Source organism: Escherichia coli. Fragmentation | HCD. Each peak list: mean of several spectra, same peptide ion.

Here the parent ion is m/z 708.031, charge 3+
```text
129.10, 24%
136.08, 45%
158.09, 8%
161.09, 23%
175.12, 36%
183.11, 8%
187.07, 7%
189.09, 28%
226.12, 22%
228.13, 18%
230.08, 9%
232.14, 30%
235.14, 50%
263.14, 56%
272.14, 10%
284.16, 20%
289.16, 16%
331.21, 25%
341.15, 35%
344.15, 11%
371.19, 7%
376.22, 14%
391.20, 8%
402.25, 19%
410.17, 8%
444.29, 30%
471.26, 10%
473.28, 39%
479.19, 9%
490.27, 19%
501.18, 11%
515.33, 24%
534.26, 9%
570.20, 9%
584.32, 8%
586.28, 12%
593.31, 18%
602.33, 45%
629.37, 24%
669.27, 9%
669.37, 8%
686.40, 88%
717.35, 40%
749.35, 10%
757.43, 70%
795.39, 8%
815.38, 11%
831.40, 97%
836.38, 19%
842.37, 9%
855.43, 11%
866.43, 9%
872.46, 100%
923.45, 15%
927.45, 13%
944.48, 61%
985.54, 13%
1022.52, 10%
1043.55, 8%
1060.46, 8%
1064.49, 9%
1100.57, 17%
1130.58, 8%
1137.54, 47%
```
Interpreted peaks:
136.08 imm. Y
158.09 y1-NH3
161.09 a2
175.12 y1
187.07 int DA
189.09 b2
228.13 int AGV
232.14 y2
284.16 b3-H2O
331.21 y3
344.15 int DID
371.19 b4-H2O
444.29 y4
515.33 y5
534.26 b5-H2O
629.37 y6
669.37 y7-NH3
686.40 y7
757.43 y8
795.39 b7
855.43 y9-NH3
866.43 b8
872.46 y9
923.45 b9
985.54 y10
1022.52 b10
1100.57 y11
1137.54 b11
What it could be:
#1 TSLSYKDAGVDIDAGNALVGR (prob. 0.99)
Mods: none
Formula: C90H148N26O33
Calculated mass: 2121.0702 Da
Organism: Escherichia coli
Residues whose order the peaks leave open: T1-S2, L3-D7